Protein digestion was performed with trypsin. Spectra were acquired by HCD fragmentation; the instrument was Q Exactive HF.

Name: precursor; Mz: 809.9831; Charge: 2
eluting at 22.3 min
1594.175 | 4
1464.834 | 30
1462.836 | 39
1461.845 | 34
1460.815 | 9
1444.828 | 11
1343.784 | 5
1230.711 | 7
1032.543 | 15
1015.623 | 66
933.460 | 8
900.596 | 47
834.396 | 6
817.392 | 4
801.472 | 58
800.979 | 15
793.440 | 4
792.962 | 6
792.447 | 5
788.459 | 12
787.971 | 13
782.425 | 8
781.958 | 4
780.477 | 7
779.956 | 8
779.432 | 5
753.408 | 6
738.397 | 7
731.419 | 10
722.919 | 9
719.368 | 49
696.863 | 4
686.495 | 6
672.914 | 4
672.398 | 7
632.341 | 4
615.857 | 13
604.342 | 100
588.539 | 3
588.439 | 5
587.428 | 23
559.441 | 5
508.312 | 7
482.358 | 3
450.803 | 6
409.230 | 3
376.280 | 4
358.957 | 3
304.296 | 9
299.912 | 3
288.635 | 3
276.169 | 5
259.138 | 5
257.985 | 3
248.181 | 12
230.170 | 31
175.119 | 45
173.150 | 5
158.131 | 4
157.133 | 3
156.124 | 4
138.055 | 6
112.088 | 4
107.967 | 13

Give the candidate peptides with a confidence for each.
[TMT6plex]-K[TMT6plex]VVDDTNITR (high, 99%)

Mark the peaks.
Imm-R-NH3 112.088
y1 175.119
tag ion 230.170
y2-NH3 259.138
y2 276.169
b5++ 508.312
a1 559.441
b1 587.428
y5 604.342
b7++ 615.857
b8++ 672.398
b2 686.495
y6 719.368
b9++ 722.919
prec-H2O++ 800.979
prec-NH3++ 801.472
y7 834.396
b4 900.596
y8 933.460
b5 1015.623
y9 1032.543
b7 1230.711
b8 1343.784
b9 1444.828

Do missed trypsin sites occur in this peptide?
1, C-terminal to K1.

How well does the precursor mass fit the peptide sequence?
A theoretical m/z of 809.9801 puts the error at +3.8 ppm.

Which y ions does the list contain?
y1, y2, y5, y6, y7, y8 and y9.

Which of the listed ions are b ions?
b1, b2, b4, b5, b7, b8 and b9.